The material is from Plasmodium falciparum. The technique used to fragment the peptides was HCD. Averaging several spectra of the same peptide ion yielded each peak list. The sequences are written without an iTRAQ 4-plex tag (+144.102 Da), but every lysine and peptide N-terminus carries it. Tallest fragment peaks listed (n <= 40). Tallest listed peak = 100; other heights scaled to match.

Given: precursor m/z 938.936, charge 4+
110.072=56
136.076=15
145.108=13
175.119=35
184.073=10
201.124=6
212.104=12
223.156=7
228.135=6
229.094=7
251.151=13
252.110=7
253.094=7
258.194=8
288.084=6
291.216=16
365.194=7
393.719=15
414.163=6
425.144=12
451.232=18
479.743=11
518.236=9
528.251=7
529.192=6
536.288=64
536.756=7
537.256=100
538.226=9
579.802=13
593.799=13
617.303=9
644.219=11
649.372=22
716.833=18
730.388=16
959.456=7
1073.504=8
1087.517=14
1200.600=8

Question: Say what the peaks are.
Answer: 110.07: H immonium, 136.08: Y immonium, 145.11: cleaved tag, 175.12: y1+, 212.10: internal PN, 223.16: internal IH-CO, 228.14: internal IN, 229.09: internal NN, 251.15: internal IH, 252.11: internal NH, 253.09: internal HD, 258.19: b1+, 288.08: internal DGD, 365.19: internal INH, 393.72: b5++, 414.16: internal DPNS, 425.14: internal HDGD, 451.23: b6++, 479.74: b7++, 518.24: y4+, 528.25: b8-H2O++, 529.19: internal PNSDD, 536.29: b3+, 537.26: b8++, 593.80: b9++, 617.30: y5+, 644.22: internal PNSDDD, 649.37: b4+, 716.83: b11++, 730.39: y6+, 959.46: y8+, 1073.50: b8+, 1087.52: y9+, 1200.60: y10+

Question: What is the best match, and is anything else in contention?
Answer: IYDIHDGDIMDPNSDDDIINHIQNDIVNNDR - 99%